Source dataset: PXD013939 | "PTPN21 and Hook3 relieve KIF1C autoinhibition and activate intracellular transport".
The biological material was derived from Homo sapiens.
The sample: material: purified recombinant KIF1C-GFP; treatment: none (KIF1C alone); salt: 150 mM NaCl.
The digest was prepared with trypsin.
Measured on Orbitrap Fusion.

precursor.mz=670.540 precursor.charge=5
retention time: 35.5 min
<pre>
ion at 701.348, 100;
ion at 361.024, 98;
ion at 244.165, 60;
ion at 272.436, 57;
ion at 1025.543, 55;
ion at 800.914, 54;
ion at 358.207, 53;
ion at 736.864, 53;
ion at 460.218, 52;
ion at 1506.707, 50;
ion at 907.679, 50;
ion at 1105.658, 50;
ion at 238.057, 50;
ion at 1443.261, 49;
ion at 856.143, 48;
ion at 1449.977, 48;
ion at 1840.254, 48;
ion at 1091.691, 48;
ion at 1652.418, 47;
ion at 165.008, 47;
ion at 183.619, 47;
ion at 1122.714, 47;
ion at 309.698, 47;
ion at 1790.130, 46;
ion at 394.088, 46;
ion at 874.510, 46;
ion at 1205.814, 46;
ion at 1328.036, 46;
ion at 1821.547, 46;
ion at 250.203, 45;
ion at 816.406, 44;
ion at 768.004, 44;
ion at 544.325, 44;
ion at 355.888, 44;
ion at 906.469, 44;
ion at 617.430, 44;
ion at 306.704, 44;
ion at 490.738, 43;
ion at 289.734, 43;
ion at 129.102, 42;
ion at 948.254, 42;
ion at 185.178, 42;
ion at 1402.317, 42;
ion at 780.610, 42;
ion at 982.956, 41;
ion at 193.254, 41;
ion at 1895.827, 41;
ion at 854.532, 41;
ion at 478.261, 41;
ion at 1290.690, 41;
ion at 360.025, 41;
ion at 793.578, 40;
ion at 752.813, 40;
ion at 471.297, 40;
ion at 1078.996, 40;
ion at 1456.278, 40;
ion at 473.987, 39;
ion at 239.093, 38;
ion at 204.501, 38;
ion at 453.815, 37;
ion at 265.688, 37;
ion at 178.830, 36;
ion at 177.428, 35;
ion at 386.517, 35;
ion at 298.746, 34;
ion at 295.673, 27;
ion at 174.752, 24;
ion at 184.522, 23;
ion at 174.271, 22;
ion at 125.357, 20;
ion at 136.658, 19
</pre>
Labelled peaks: 129.102 = y(1)-H2O; 244.165 = y(2); 358.207 = y(3); 471.297 = y(4); 701.348 = b(12)++; 736.864 = b(13)++; 800.914 = b(14)++
Candidate: VRPFNARETSQDAKC[Carbamidomethyl]VVSMQGNTTSIINPK
Estimated confidence: 0.60